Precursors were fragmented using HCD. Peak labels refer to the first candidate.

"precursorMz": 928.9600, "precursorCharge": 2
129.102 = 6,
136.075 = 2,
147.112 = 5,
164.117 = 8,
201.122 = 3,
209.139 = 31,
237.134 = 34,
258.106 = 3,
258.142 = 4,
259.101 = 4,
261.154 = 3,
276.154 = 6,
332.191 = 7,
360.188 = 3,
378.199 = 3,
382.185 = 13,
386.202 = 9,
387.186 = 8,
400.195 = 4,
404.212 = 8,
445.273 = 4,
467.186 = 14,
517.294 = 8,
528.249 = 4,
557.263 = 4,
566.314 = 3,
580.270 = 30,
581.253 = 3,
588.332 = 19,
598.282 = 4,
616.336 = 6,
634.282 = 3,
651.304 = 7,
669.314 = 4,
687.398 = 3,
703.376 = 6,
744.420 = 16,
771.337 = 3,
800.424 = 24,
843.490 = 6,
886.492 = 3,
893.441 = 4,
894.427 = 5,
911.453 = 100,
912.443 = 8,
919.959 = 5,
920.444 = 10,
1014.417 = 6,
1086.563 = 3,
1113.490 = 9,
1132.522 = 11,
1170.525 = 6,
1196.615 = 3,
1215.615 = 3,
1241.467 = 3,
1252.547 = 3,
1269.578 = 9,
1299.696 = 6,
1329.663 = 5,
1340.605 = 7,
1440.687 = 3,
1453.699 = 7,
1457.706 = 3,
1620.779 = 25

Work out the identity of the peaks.
y1 +K: 147.11
y2 +E: 276.15
y3 +Q: 404.21
y4 +I: 517.29
y5 +A: 588.33
y6 +V: 687.40
y7 +G: 744.42
y8 +V: 843.49
y10 +NE: 1086.56
y11 +E: 1215.62
y12 +N: 1329.66
y13 +Q: 1457.71
y14 +Y: 1620.78
b2 +HV: 237.13
b3 +Y: 400.20
b4 +Q: 528.25
b6 +NE: 771.34
b8 +NE: 1014.42
b9 +V: 1113.49
b11 +GV: 1269.58
b12 +A: 1340.61
b13 +I: 1453.70
y1-H2O: 129.10
y2-H2O: 258.14
y3-H2O: 386.20
y3-NH3: 387.19
y13-NH3: 1440.69
b3-H2O: 382.19
b11-NH3: 1252.55
a2: 209.14
precursor-H2O++: 919.96
precursor-NH3++: 920.44
internal QE: 258.11
imm. Y: 136.08

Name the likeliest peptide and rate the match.
HVYQNENEVGVAIQEK
Assignment confidence: 0.99

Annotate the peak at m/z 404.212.
The peak at m/z 404.212 is the ion y3, which here means the last 3 residues (QEK), charge 1+.

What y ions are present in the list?
y1, y2, y3, y4, y5, y6, y7, y8, y10, y11, y12, y13 and y14.

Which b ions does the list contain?
b2, b3, b4, b6, b8, b9, b11, b12 and b13.